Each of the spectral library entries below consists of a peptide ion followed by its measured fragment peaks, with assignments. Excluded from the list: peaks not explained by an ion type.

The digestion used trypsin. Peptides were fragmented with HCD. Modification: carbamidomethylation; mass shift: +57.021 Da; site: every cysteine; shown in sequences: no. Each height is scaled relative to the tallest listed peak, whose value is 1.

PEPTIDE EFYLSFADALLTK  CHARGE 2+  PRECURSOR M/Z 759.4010
248.160=0.204 [y2+] 249.124=1.000 [a2+] 249.159=0.238 [int. YL-CO] 259.109=0.226 [b2-H2O+] 277.120=0.839 [b2+]
277.156=0.148 [int. YL] 361.246=0.182 [y3+] 421.174=0.130 [int. SFAD] 422.171=0.226 [b3-H2O+] 440.181=0.152 [b3+]
545.370=0.234 [y5+] 731.430=0.206 [y7+] 878.502=0.324 [y8+] 965.531=0.863 [y9+] 1078.614=0.333 [y10+]
1241.657=0.127 [y11+]
Confidence in the match: 0.99